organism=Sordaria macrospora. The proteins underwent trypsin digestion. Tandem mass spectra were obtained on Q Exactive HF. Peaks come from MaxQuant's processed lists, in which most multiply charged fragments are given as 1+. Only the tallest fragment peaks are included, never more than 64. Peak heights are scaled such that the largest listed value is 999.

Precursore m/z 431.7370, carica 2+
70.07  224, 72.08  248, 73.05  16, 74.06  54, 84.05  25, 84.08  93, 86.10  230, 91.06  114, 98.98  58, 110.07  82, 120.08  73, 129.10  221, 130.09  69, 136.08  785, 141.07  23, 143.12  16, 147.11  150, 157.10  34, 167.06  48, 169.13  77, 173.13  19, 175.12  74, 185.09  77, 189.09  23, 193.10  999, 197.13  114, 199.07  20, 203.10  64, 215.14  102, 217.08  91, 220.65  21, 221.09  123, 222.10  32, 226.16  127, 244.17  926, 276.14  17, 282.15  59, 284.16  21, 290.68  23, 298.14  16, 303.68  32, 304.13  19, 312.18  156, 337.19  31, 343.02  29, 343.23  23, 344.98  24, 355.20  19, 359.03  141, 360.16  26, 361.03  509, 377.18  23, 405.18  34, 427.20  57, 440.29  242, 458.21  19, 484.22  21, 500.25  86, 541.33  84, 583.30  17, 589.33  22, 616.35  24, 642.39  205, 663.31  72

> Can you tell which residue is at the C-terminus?
Lysine, symbol K.

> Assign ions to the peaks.
70.07: imm(P), 72.08: imm(V), 74.06: imm(T), 84.08: imm(K-17), 129.10: y1-18, 130.09: y1-17, 136.08: imm(Y), 147.11: y1, 169.13: int PV-28, 185.09: int TT-18, 193.10: a2, 197.13: int PV, 203.10: int TT, 220.65: y4^2, 221.09: b2, 226.16: y2-18, 244.17: y2, 304.13: b3-18, 343.23: y3, 405.18: b4-18, 440.29: y4, 541.33: y5, 642.39: y6

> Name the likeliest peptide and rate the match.
GYTTPVPK
Est. probability: 0.99

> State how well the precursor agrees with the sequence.
The expected m/z is 431.7371, making the error -0.2 ppm.

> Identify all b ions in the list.
b2.